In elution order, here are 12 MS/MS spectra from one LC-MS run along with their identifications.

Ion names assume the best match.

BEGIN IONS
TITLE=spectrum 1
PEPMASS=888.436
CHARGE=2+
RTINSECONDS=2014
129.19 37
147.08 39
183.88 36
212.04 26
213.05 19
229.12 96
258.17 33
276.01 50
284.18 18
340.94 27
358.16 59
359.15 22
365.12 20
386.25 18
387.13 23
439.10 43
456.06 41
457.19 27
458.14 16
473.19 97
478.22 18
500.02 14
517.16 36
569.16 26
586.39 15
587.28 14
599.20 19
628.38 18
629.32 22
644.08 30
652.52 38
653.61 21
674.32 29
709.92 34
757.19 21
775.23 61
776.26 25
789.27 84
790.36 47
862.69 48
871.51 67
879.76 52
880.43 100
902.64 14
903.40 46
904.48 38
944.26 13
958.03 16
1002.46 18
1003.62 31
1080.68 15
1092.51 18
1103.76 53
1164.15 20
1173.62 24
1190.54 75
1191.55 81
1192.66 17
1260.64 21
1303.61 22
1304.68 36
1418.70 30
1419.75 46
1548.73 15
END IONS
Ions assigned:
147.08	y1 +K
276.01	y2 +E
517.16	y4 +LQ
775.23	y6 +EE
903.40	y7 +K
1002.46	y8 +V
1103.76	y9 +T
1190.54	y10 +S
1303.61	y11 +L
652.52	y11^2
1418.70	y12 +D
709.92	y12^2
229.12	b2 +NN
358.16	b3 +E
473.19	b4 +D
586.39	b5 +L
129.19	y1-H2O
386.25	y3-H2O
387.13	y3-NH3
628.38	y5-H2O
629.32	y5-NH3
1173.62	y10-NH3
212.04	b2-NH3
340.94	b3-NH3
456.06	b4-NH3
569.16	b5-NH3
757.19	b7-NH3 or y6-H2O
879.76	parent-H2O^2
776.26	y6 iso1
Assignment: NNEDLSTVKEELQEK (prob. 99%)
Precursor neutral mass: 1774.857 Da | Order taken from the database: L12-Q13

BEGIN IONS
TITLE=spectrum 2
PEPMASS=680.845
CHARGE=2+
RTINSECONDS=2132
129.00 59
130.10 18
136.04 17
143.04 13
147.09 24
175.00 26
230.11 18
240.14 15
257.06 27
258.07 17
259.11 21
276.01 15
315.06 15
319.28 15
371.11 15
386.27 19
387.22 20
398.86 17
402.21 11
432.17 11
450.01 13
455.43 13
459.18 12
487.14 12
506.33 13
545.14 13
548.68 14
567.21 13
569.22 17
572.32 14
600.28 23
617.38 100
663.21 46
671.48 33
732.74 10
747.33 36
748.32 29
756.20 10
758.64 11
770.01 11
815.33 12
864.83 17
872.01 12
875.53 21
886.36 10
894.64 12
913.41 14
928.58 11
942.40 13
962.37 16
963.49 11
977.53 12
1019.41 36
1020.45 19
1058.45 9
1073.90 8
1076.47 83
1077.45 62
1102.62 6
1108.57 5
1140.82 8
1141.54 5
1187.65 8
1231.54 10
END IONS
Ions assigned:
175.00	y1 +R
432.17	y4 +LSG
545.14	y5 +L
747.33	y7 +SD
875.53	y8 +Q
962.37	y9 +S
1019.41	y10 +G
1076.47	y11 +G
1058.45	y11-H2O
257.06	a4
371.11	a6
671.48	parent-H2O^2
963.49	y9 iso1
1020.45	y10 iso1
1077.45	y11 iso1
Assignment: GGGLGGSQSDLLSGR (prob. 99%)
Precursor neutral mass: 1359.675 Da | Order taken from the database: G1-L4, S9-D10, L12-G14

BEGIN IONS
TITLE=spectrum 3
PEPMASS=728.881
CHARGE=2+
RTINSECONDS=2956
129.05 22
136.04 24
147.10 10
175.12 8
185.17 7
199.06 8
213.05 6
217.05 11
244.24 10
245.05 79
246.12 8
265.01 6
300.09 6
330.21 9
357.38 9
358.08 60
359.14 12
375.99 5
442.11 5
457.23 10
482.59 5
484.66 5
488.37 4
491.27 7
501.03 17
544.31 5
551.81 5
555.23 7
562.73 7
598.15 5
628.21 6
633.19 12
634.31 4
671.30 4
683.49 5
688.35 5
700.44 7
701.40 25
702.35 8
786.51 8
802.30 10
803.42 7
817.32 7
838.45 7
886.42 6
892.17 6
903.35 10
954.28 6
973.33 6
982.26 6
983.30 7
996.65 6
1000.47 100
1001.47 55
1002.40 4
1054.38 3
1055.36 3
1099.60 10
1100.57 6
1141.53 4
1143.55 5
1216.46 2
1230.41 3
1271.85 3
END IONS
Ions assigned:
147.10	y1 +K
491.27	y4 +SEQ
701.40	y6 +PI
802.30	y7 +T
903.35	y8 +T
1000.47	y9 +P
501.03	y9^2
1099.60	y10 +V
671.30	y12^2 +EI
245.05	b2 +DE
358.08	b3 +I
457.23	b4 +V
129.05	y1-H2O
683.49	y6-H2O
886.42	y8-NH3
217.05	a2
330.21	a3
359.14	b3 iso1
702.35	y6 iso1
1001.47	y9 iso1
1100.57	y10 iso1
Assignment: DEIVPTTPISEQK (prob. 99%)
Precursor neutral mass: 1455.747 Da | Order taken from the database: P8-I9, S10-Q12

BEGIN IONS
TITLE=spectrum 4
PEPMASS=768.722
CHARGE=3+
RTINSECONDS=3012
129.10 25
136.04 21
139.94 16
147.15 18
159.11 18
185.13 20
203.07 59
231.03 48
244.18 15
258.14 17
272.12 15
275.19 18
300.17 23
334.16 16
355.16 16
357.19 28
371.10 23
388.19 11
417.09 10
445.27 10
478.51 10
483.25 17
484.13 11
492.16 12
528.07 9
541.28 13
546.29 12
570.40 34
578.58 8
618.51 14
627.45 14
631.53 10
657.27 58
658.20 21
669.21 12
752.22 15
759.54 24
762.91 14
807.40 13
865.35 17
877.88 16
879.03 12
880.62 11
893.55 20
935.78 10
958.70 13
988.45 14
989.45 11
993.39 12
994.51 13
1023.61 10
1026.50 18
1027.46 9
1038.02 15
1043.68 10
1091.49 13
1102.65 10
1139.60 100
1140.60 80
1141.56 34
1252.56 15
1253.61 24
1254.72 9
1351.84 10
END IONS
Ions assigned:
147.15	y1 +K
275.19	y2 +Q
657.27	y6
1139.60	y10
570.40	y10^2
1252.56	y11 +I
1351.84	y12 +V
958.70	y17^2
994.51	y18^2 +A
1038.02	y19^2 +S
231.03	b2 +TE
129.10	y1-H2O
258.14	y2-NH3
300.17	b3-H2O
371.10	b4-H2O
203.07	a2
492.16	a5
762.91	parent-H2O^3
658.20	y6 iso1
1140.60	y10 iso1
Assignment: TESAMAQSFVIPEQKPGIDQK (prob. 90%)
Precursor neutral mass: 2303.144 Da | Order taken from the database: T1-E2, M5-F9, P12-K15, P16-D19

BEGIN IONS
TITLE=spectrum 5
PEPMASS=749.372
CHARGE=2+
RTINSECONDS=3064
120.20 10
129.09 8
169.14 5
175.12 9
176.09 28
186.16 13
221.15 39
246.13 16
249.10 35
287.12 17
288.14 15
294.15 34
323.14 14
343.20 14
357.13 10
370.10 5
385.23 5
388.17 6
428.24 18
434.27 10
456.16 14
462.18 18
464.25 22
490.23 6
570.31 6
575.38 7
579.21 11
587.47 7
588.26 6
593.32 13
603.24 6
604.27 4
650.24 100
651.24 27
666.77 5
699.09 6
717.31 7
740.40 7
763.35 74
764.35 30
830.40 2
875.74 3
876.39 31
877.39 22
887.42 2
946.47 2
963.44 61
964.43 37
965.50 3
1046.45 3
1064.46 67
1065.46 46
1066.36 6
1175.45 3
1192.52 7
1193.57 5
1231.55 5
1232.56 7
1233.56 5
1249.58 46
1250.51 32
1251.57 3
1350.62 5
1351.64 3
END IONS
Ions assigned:
175.12	y1 +R
246.13	y2 +A
462.18	y4 +SE
593.32	y5 +M
650.24	y6 +G
763.35	y7 +L
876.39	y8 +L
963.44	y9 +S
1064.46	y10 +T
1192.52	y11 +Q
1249.58	y12 +G
1350.62	y13 +T
249.10	b2 +FT
434.27	b4 +GQ
357.13	y3-H2O
946.47	y9-NH3
1046.45	y10-H2O
1175.45	y11-NH3
1231.55	y12-H2O
1232.56	y12-NH3
666.77	y13-H2O^2
717.31	b7-H2O
830.40	b8-H2O
887.42	b9-H2O
221.15	a2
740.40	parent-H2O^2
651.24	y6 iso1
764.35	y7 iso1
877.39	y8 iso1
964.43	y9 iso1
1065.46	y10 iso1
1193.57	y11 iso1
1233.56	y12-NH3 iso1
1250.51	y12 iso1
1351.64	y13 iso1
Assignment: FTGQTSLLGMSEAR (prob. 99%)
Precursor neutral mass: 1496.729 Da | Order taken from the database: S11-E12

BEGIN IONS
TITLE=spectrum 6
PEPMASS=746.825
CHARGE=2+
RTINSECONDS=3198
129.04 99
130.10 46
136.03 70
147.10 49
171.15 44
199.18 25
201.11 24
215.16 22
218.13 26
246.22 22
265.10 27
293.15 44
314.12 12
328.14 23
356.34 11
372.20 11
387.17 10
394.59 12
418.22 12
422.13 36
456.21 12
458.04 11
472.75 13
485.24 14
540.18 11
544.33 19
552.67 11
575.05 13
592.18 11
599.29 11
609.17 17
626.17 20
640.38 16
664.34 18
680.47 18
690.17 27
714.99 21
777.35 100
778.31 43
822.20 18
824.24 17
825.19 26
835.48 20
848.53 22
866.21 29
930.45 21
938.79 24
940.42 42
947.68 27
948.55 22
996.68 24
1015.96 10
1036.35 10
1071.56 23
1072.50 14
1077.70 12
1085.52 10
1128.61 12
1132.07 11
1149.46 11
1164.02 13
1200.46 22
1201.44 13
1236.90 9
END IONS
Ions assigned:
246.22	y2 +AR
609.17	y5 +FTD
680.47	y6 +A
777.35	y7 +P
940.42	y8 +Y
1071.56	y9 +M
1200.46	y10 +E
293.15	b2 +YE
422.13	b3 +E
866.21	b7-H2O
265.10	a2
778.31	y7 iso1
1072.50	y9 iso1
1201.44	y10 iso1
Assignment: YEEMYPAFTDAR (prob. 99%)
Precursor neutral mass: 1491.635 Da | Order taken from the database: Y1-E2, F8-D10, A11-R12

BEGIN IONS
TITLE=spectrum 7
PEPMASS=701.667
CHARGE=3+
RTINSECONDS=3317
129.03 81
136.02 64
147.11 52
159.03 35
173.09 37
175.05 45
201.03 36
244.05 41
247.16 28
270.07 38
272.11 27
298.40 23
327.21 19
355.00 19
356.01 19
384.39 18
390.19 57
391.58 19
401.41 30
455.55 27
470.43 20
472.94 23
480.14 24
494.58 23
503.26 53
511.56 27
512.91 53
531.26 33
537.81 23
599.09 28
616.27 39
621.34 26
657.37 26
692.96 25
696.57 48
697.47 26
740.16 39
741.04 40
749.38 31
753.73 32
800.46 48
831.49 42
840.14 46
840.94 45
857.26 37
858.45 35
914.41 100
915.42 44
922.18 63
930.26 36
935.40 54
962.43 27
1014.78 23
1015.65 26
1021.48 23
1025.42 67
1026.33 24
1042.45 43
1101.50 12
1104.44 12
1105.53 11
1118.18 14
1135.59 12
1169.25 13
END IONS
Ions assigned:
147.11	y1 +K
390.19	y3 +NE
503.26	y4 +I
616.27	y5 +L
800.46	y7 +PS
914.41	y9 +GG
1042.45	y10 +Q
201.03	b2 +[+42.0106]-AS
962.43	b9
129.03	y1-H2O
270.07	b3-H2O
173.09	a2
531.26	b10^2 or b5
915.42	y9 iso1
Assignment: [+42.0106]-ASSDQTDQSVQGGPSLINEK (prob. 99%)
Precursor neutral mass: 2101.979 Da | Order taken from the database: A1-S2, S3-S9, P14-S15, N18-E19

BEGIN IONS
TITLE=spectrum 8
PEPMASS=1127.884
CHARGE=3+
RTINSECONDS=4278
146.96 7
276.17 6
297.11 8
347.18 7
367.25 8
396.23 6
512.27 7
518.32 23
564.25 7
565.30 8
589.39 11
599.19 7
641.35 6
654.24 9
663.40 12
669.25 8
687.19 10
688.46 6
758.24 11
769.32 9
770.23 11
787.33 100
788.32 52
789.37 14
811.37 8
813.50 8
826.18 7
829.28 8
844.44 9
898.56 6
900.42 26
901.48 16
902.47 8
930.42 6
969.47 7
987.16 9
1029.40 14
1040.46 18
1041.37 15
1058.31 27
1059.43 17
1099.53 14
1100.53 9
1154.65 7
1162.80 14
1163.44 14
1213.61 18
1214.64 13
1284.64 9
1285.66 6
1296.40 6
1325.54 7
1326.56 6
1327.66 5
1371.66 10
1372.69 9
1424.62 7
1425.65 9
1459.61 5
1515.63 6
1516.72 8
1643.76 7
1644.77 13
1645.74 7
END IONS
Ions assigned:
146.96	y1 +K
276.17	y2 +E
347.18	y3 +A
518.32	y5 +GN
589.39	y6 +A
787.33	y8 +PT
900.42	y9 +L
1099.53	y11 +AQ
1213.61	y12 +N
1284.64	y13 +A
1371.66	y14 +S
1515.63	y16 +GS
1643.76	y18 +GA
1029.40	y23^2
1162.80	y26^2 +PGI
687.19	b8
758.24	b9 +A
829.28	b10 +A
930.42	b11 +T
1058.31	b13 +GA
1325.54	b16 +PGI
663.40	b16^2
1424.62	b17 +V
898.56	b22^2
769.32	y8-H2O
669.25	b8-H2O
969.47	b12-H2O
770.23	b19^2 or y8-NH3
1040.46	b26-H2O^2 or b13-H2O
788.32	y8 iso1
901.48	y9 iso1
1059.43	b13 iso1
1100.53	y11 iso1
1214.64	y12 iso1
1285.66	y13 iso1
1326.56	b16 iso1
1372.69	y14 iso1
Assignment: DMTGPGGAAATGAPGIVGGTVGAGSSANAQLPTAGNAEK (prob. 99%)
Precursor neutral mass: 3380.630 Da | Order taken from the database: D1-A8, G12-A13, P14-I16, G18-V21, G24-S25, A29-Q30, P32-T33, G35-N36

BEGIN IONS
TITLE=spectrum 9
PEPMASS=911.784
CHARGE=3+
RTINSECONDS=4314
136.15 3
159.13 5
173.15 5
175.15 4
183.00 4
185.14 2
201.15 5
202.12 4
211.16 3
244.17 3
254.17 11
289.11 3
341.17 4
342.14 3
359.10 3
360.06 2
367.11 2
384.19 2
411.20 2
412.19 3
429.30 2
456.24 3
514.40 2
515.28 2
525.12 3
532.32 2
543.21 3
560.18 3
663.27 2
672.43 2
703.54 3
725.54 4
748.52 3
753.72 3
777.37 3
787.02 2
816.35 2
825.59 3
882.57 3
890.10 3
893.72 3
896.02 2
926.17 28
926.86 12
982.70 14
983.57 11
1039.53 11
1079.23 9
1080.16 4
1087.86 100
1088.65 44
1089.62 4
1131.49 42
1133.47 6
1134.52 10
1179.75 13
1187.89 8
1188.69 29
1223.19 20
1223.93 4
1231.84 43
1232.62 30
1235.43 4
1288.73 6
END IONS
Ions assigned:
175.15	y1 +R
532.32	y4 +NSR
825.59	y12^2
926.17	y14^2 +SN
982.70	y15^2 +I
1087.86	y17^2 +PL
1131.49	y18^2 +S
1231.84	y20^2 +SN
359.10	b4
560.18	b6 +NS
515.28	y4-NH3
254.17	b3-H2O
341.17	b4-H2O
456.24	b5-NH3
244.17	a3
136.15	immonium Y
Assignment: ASISNSPLISNYQLYWNSYNSRR (prob. 99%)
Precursor neutral mass: 2732.330 Da | Order taken from the database: A1-I3, P7-L8, S10-N11, Y12-Y19, N20-R22

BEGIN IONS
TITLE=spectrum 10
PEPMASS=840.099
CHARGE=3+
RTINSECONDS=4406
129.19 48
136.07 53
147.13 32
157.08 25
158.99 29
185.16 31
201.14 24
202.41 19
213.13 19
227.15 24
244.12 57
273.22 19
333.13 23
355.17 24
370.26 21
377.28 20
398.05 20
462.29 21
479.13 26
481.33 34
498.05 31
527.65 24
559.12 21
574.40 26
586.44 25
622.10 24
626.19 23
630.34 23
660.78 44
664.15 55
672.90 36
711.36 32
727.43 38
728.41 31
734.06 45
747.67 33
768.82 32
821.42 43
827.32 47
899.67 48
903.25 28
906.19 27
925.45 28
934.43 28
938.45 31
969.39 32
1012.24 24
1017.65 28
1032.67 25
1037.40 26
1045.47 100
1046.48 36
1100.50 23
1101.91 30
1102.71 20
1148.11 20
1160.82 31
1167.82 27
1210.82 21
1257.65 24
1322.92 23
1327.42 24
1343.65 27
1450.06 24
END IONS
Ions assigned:
147.13	y1 +K
479.13	y5
664.15	y7 +GQ
827.32	y8 +Y
1045.47	y10 +FA
1167.82	y22^2
185.16	b2 +AI
370.26	b7^2
925.45	b9 +EG
273.22	y3-H2O
462.29	y5-NH3
1343.65	b13-NH3
157.08	a2
630.34	y12^2 or b12^2
136.07	immonium Y
1046.48	y10 iso1
Assignment: AIVKDVLEGYNGTIFAYGQTSSGK (prob. 90%)
Precursor neutral mass: 2517.275 Da | Order taken from the database: A1-I2, V3-L7, E8-G9, Y10-I14, F15-A16, G18-Q19, T20-G23

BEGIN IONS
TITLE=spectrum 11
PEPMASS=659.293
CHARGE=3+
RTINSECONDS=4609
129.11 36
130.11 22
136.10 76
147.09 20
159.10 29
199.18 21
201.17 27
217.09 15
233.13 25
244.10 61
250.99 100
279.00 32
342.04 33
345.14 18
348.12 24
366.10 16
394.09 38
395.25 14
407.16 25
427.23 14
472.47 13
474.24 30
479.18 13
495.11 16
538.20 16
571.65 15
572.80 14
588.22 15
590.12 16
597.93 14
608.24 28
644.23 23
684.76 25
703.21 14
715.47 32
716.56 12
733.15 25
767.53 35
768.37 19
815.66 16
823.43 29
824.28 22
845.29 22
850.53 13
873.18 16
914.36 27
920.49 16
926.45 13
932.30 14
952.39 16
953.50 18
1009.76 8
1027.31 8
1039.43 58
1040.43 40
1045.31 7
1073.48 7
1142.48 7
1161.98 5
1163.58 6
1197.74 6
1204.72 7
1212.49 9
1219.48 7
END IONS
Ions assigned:
147.09	y1 +K
244.10	y2 +P
407.16	y3 +Y
538.20	y4 +M
767.53	y7 +SAA
914.36	y8 +M[+15.9949]
1027.31	y9 +I
1142.48	y10 +D
571.65	y10^2
279.00	b2 +YD
394.09	b3 +D
608.24	b5 +IT
129.11	y1-H2O
590.12	b5-H2O
250.99	a2
366.10	a3
479.18	a4
684.76	y12^2 or b12^2
136.10	immonium Y
395.25	b3 iso1
768.37	y7 iso1
Assignment: YDDITPEDIM[+15.9949]SAAMYPK (prob. 99%)
Precursor neutral mass: 1974.857 Da | Order taken from the database: Y1-D2, I4-T5, P6-E7, S11-A13

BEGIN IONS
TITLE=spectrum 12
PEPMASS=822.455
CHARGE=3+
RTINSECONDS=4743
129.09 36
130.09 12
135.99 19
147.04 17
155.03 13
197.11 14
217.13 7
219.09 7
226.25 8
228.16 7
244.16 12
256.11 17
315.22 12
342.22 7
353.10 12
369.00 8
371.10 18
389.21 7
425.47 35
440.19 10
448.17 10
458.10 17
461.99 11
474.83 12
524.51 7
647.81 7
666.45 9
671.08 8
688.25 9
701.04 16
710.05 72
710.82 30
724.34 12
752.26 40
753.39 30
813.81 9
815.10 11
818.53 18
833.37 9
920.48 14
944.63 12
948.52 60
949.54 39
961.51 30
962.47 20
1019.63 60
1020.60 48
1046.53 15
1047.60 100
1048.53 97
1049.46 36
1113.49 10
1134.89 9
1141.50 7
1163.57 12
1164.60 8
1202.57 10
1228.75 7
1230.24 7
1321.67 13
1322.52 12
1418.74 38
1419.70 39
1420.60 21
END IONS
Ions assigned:
147.04	y1 +K
448.17	y4 +TEA
961.51	y9
1163.57	y11 +DS
1321.67	y13 +GT
1418.74	y14 +P
710.05	y14^2
1141.50	y23^2
256.11	b3 +AIA
425.47	b9^2
948.52	b10 +V
474.83	b10^2
1047.60	b11 +V
524.51	b11^2
129.09	y1-H2O
228.16	a3
1019.63	a11
949.54	b10 iso1
962.47	y9 iso1
1164.60	y11 iso1
1322.52	y13 iso1
1419.70	y14 iso1
Assignment: AIAIRAGVPVVPGTDSPISCLTEAK (prob. 99%)
Precursor neutral mass: 2464.343 Da | Order taken from the database: A1-I2, I4-P9, G13-T14, D15-S16, P17-L21, T22-A24

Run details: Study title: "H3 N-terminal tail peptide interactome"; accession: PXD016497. Source species: Xenopus laevis. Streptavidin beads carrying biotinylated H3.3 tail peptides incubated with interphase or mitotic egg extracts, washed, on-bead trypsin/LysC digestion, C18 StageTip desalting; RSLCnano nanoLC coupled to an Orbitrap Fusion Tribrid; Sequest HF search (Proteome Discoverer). Sample details: material: egg extract; extract: biotinylated H3.3 N-terminal tail peptide pull-down, streptavidin beads. Enzyme: trypsin. Fragmentation method: HCD. Fragment m/z values are accurate only to about 0.5.